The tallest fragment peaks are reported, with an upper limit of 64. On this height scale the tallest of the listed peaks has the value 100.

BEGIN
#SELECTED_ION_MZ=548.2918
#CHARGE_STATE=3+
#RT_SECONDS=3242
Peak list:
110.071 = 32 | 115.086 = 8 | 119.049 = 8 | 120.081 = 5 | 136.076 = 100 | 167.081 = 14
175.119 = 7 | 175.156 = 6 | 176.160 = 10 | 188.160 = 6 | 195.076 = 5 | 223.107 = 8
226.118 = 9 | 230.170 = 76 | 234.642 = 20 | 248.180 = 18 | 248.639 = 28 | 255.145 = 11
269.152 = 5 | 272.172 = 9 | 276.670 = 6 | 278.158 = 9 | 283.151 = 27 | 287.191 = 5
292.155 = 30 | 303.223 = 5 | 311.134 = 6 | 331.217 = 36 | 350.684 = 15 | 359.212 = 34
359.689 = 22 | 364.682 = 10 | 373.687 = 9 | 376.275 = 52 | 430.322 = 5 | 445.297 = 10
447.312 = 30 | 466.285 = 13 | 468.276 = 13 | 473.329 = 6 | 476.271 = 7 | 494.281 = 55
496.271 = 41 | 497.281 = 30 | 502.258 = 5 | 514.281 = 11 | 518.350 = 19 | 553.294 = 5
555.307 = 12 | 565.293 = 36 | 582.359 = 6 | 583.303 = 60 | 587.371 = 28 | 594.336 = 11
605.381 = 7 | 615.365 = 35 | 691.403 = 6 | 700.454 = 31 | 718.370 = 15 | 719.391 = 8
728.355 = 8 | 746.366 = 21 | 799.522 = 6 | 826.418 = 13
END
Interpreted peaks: 110.071 immonium H, 136.076 immonium Y, 230.170 cleaved tag, 248.639 b2++, 283.151 b3-H2O++, 292.155 b3++, 331.217 a1, 359.212 b1, 364.682 b4-H2O++, 373.687 b4++, 376.275 y1, 447.312 y2, 468.276 a2, 496.271 b2, 518.350 y3, 555.307 a3, 565.293 b3-H2O, 583.303 b3, 587.371 y4-H3PO4, 700.454 y5-H3PO4, 718.370 a4, 728.355 b4-H2O, 746.366 b4, 799.522 y6-H3PO4
Suggested sequence: (tmt)-EHSYVLS(ph)AAK(tmt) [99%]
Modified residues: a TMT 6/10/11-plex tag on the N-terminus, phosphorylation on S7 and a TMT 6/10/11-plex tag on K10 | Monoisotopic mass: 1641.8533 Da | Mass error: +0.2 ppm | Matched intensity: 63% | Species: Homo sapiens | Residues whose order the peaks leave open: V5-S7

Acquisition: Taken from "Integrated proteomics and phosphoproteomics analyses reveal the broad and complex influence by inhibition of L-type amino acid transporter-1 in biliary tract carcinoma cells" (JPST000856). The material is from Homo sapiens. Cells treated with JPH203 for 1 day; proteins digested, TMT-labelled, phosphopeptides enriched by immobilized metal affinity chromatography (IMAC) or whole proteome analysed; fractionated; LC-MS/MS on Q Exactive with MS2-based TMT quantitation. Recorded for this sample: strain: KKU-213; material: biliary tract cancer cells; extract: IMAC phosphopeptide enrichment. Protease: trypsin. Note that the instrument was Q Exactive.